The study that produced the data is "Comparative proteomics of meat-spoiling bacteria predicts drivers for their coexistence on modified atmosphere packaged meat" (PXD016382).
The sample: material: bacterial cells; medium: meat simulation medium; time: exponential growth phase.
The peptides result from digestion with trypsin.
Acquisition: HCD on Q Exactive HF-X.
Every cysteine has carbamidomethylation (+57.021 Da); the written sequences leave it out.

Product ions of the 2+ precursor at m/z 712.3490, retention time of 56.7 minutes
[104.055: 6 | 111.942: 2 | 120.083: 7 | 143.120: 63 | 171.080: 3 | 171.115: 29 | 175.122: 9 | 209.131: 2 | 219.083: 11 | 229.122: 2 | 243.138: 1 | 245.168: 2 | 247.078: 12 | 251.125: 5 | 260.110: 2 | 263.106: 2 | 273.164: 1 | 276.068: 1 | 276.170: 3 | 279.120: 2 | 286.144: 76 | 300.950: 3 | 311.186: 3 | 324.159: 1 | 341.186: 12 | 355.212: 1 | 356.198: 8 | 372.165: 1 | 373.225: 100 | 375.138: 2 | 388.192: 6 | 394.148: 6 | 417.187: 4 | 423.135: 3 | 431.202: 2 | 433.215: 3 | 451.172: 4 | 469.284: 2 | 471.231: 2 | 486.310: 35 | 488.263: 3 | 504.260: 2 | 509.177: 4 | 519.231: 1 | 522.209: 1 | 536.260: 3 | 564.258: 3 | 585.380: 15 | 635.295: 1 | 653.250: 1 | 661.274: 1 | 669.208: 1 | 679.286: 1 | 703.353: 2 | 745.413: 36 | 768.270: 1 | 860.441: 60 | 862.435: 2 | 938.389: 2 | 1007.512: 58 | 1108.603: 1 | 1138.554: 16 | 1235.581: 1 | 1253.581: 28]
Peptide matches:
1. GIDMFDCVLPTR	99%
Chemical formula: C61H98N16O19S2 | Theoretical neutral mass: 1422.6636 Da | Error: +14.0 ppm | Intensity explained: 91% | Bond coverage: 10 of 11 | Organism: Brochothrix thermosphacta | Precursor neutral mass: 1422.683 Da | Order taken from the database: G1-I2
Fragment ions:
  175.122 y1
  276.170 y2
  373.225 y3
  486.310 y4
  585.380 y5
  745.413 y6
  860.441 y7
  1007.512 y8
  504.260 y8²⁺
  1138.554 y9
  1253.581 y10
  171.115 b2
  286.144 b3
  417.187 b4
  564.258 b5
  679.286 b6
  938.389 b8
  355.212 y3-H2O
  356.198 y3-NH3
  469.284 y4-NH3
  1235.581 y10-H2O
  661.274 b6-H2O
  143.120 a2
  536.260 a5
  219.083 int(DM-CO)
  229.122 int(ID)
  247.078 int(DM)
  251.125 int(MF-CO)
  260.110 int(CV)
  263.106 int(FD)
  276.068 int(DC)
  279.120 int(MF)
  375.138 int(DCV)
  394.148 int(DMF)
  509.177 int(DMFD)
  522.209 int(FDCV)
  104.055 M immonium
  120.083 F immonium